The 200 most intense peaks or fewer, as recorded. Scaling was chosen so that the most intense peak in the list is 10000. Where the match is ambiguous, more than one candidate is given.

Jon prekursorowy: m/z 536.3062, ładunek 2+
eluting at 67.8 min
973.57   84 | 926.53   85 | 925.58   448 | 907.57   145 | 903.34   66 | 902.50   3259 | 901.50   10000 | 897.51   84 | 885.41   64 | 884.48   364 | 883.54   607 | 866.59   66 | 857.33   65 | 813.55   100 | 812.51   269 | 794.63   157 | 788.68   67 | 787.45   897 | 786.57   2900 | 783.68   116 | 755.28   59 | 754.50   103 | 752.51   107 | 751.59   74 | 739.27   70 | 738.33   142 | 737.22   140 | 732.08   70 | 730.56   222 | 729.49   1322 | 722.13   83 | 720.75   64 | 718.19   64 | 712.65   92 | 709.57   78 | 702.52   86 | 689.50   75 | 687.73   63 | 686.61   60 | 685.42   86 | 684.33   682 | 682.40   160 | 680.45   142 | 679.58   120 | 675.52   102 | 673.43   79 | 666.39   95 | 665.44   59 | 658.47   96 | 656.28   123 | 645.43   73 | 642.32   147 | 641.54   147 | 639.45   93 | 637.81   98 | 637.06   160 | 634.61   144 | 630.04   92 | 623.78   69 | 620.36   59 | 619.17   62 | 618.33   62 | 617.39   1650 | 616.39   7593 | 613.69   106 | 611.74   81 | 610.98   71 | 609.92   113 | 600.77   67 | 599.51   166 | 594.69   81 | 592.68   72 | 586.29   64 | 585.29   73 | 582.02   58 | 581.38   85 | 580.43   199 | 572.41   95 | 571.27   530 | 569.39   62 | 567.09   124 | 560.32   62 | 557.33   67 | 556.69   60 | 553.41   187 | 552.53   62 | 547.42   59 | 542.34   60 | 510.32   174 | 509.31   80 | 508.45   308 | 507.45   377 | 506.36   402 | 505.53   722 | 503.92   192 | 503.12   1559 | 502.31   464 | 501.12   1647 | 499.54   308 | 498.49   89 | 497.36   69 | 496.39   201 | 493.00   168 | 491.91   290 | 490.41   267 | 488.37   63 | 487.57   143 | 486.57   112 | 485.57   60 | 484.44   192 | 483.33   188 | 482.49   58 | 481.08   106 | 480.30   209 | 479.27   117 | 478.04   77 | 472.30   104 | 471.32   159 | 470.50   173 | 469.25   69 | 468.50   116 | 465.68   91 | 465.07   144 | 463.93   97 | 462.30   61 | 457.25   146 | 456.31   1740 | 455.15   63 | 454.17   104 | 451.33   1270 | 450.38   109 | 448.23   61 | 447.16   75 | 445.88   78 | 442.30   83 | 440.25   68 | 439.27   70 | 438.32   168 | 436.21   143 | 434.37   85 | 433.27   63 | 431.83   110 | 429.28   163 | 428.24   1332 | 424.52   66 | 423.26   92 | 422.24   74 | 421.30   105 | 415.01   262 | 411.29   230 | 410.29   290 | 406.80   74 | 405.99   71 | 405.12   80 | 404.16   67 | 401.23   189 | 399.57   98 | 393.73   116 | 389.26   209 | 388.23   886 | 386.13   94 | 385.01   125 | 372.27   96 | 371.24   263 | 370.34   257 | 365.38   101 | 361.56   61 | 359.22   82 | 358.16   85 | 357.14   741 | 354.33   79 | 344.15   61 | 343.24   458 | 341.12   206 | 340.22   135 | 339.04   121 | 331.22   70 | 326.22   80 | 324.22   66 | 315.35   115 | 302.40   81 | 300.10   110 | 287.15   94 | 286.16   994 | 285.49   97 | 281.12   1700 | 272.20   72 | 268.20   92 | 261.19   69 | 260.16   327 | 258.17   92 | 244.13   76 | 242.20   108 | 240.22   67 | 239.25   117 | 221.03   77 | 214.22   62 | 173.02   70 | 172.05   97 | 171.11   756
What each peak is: b2 171.11; y2 260.16; b3 286.16; b4 343.24; y3-H2O 370.34; y3-NH3 371.24; y3-NH3+i 372.27; y3 388.23; y3+i 389.26; a5 428.24; y8²⁺ 451.33; b5 456.31; b5+i 457.25; y9²⁺ 501.12; b6 571.27; b6+i 572.41; y5 616.39; y5+i 617.39; b7 684.33; b7+i 685.42; y6 729.49; y6+i 730.56; y7 786.57; y7+i 787.45; b8 812.51; b8+i 813.55; y8-H2O 883.54; y8 901.50; y8+i 902.50; b9 925.58; b9+i 926.53
Plausible peptides:
1. AVDGIDIQLK - firm
Molecular formula: C47H82N12O16 | Theoretical neutral mass: 1070.5972 Da | Precursor error: +0.6 ppm | Explained intensity: 64% | Bonds covered: 9 of 9 | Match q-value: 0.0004 | From protein: Oligopeptide transport system permease protein (oppF, Q600F7) | Protein positions: 23-32 | Neutral mass: 1070.598 Da

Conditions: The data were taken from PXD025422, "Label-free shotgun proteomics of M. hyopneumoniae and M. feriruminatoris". Species in the dataset: Mesomycoplasma hyopneumoniae 232 and Mycoplasma feriruminatoris. Sample conditions: strain: 232; material: cells; medium: Hayflick medium without glucose with 0.5% sodium pyruvate; time: 48 h growth. Protein digestion was performed with trypsin. Note that the data were acquired on LTQ Orbitrap Velos with CID fragmentation. Expect fragment mass errors of up to 0.5 m/z.